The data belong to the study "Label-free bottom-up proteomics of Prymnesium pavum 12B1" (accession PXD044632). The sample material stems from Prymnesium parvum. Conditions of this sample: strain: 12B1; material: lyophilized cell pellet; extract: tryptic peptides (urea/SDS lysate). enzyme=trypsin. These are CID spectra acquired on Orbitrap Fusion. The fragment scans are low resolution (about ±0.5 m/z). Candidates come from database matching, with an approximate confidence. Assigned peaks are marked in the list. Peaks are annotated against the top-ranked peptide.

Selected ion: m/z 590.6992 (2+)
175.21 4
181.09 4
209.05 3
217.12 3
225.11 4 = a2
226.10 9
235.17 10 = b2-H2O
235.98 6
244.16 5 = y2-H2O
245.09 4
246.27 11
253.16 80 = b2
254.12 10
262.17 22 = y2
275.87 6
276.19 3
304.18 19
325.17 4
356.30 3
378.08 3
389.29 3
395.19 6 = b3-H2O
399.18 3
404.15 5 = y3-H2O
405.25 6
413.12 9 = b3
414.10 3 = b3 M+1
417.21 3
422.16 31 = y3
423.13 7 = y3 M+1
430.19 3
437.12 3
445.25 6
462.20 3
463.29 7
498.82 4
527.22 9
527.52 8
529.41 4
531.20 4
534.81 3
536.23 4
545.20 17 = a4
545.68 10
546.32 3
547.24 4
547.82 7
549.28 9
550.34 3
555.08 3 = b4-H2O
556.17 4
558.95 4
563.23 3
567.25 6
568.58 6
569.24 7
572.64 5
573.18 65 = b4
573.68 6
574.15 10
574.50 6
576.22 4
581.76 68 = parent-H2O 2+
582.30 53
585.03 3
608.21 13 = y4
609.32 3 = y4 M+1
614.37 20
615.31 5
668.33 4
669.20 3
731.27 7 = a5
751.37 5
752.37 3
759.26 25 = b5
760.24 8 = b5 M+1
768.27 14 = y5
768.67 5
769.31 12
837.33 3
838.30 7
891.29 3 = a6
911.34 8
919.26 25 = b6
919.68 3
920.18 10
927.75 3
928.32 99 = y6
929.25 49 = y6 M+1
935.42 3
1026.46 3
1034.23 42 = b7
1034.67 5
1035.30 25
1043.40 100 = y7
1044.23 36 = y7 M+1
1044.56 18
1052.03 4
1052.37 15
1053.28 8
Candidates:
1) HDC[+57.0215]C[+57.0215]WC[+57.0215]DK (confidence 99%)
Formula: C46H65N15O16S3
Error: -4.9 ppm
Bond coverage: 7 of 7
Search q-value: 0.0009
Protein match: GH16 domain-containing protein (AB1Y20_021127, A0AB34JIR1)
Organism: Prymnesium parvum
Stretches of unproven order: none